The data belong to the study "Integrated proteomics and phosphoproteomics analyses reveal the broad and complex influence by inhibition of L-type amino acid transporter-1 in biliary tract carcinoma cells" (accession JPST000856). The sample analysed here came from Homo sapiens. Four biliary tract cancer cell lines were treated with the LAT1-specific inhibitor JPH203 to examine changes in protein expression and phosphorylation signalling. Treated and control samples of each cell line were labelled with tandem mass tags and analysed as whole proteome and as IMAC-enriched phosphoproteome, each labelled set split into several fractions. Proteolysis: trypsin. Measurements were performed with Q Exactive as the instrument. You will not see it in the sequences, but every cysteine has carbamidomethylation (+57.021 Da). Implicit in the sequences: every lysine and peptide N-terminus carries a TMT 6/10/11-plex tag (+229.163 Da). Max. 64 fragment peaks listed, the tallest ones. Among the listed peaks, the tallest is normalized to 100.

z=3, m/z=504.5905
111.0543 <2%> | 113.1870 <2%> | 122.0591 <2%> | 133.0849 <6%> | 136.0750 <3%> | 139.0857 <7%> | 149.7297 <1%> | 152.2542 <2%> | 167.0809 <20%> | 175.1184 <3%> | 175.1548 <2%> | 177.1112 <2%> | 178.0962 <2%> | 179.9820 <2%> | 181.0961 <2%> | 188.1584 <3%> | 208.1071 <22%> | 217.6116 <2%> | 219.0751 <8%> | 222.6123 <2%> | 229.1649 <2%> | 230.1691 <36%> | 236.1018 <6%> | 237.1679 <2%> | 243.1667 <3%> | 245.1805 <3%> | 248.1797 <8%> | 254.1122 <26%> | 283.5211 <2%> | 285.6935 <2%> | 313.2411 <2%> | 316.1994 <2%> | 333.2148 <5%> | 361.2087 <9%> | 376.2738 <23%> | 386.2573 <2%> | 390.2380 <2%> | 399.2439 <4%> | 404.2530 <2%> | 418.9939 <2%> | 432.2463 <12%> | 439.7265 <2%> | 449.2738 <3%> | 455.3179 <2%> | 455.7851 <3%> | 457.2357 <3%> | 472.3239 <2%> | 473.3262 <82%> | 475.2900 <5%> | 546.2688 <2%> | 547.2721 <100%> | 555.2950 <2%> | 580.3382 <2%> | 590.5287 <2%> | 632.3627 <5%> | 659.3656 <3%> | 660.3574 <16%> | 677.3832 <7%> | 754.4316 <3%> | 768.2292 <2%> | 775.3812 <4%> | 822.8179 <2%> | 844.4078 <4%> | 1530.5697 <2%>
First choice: MADLDS(ph)PPK
Confidence: confident, 99%
Formula: C57[13C]8H109N12[15N]2O22PS; Share of listed intensity explained: 61%; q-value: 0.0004; Source protein: Conserved oligomeric Golgi complex subunit 4 (COG4, Q9H9E3); Protein's organism: Homo sapiens; Observed mass: 1510.750 Da; Order taken from the database: none
Peak assignments: y1+ at 376.2738, y2+ at 473.3262, y2++ at 237.1679, y3++ at 285.6935, b1+ at 361.2087, b2+ at 432.2463, b3+ at 547.2721, b4+ at 660.3574, b5+ at 775.3812, y2-H2O+ at 455.3179, y5-H3PO4+ at 754.4316, b6-H3PO4+ at 844.4078, a1+ at 333.2148, a2+ at 404.2530, a4+ at 632.3627, tag ion at 230.1691